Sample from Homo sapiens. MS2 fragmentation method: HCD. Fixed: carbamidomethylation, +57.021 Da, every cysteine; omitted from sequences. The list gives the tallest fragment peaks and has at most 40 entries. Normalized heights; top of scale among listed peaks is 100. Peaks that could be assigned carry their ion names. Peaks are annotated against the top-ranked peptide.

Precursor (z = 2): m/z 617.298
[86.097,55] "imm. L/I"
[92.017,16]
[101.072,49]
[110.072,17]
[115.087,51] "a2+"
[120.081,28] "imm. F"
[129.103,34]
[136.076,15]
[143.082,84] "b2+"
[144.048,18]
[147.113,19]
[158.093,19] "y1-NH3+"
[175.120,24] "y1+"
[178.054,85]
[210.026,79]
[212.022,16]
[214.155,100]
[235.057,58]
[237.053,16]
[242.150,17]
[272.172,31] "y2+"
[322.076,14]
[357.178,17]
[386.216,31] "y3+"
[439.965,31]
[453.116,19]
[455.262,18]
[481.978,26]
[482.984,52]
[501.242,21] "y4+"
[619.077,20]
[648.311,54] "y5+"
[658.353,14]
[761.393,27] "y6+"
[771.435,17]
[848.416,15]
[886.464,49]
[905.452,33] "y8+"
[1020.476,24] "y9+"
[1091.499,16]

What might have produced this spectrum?
AAADGSLFDNPR
Confidence: confident
Close rivals: none in contention

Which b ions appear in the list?
b2.